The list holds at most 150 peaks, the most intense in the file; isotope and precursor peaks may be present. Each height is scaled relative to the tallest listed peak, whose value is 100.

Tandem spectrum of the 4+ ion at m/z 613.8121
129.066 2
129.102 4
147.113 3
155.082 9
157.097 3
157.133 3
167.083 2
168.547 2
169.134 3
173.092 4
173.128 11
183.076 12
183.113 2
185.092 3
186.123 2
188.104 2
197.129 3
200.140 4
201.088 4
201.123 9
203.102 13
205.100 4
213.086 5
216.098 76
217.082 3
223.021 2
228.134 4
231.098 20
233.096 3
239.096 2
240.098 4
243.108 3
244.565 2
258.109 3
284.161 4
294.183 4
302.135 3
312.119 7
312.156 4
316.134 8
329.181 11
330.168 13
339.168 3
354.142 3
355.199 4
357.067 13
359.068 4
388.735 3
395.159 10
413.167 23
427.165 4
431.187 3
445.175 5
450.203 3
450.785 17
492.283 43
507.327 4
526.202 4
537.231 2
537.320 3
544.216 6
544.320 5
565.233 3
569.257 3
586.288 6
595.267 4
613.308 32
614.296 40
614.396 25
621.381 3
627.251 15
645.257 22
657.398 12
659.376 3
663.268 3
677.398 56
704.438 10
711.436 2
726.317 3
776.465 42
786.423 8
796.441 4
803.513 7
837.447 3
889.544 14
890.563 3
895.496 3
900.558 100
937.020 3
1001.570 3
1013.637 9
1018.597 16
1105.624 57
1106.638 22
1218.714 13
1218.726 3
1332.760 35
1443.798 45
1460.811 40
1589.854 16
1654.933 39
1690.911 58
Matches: {"EAETMTVTEQNLSELVGKPTFK": "99%"}
Elemental formula: C106H174N26O38S | Calculated mass: 2451.2203 Da | Error: -0.4 ppm | Backbone bonds with an ion: 15 of 21 | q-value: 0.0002 | From protein: Lon protease homolog, mitochondrial (LOC113493795, A0A7E5VH18) | Species: Trichoplusia ni
Peak labels:
129.102	y1-H2O+
147.113	y1+
157.097	int(VG)
173.092	a2+
173.128	int(TV-CO)
183.076	b2-H2O+
183.113	int(TV-H2O)
186.123	int(GK)
200.140	int(NL-CO)
201.088	b2+
201.123	int(TV)
203.102	int(ET-CO)
205.100	int(TM-CO)
213.086	int(ET-H2O)
217.082	int(SE)
228.134	int(NL)
231.098	int(ET)
233.096	int(TM)
240.098	int(EQ-H2O)
243.108	int(QN)
258.109	int(EQ)
294.183	y2+
302.135	a3+
312.119	b3-H2O+
312.156	int(VTE-H2O)
330.168	int(VTE)
388.735	y7++
413.167	b4-H2O+
492.283	y4+
544.216	b5-H2O+
544.320	y10-H2O++
645.257	b6-H2O+
659.376	y6-H2O+
663.268	b6+
677.398	y6+
776.465	y7+
786.423	y14-H2O++
837.447	y15-NH3++
889.544	y8+
895.496	y16++
937.020	y17-H2O++
1001.570	y9-NH3+
1018.597	y9+
1105.624	y10+
1218.714	y11+
1332.760	y12+
1443.798	y13-NH3+
1460.811	y13+
1589.854	y14+
1690.911	y15+

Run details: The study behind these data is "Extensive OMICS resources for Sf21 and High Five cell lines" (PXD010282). The study's record names Spodoptera frugiperda and Trichoplusia ni. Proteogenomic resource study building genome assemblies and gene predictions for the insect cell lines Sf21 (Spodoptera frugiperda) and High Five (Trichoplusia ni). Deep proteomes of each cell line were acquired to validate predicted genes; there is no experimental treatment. Digested with trypsin. Fragment m/z values are singly charged equivalents where a charge could be assigned, and as recorded otherwise.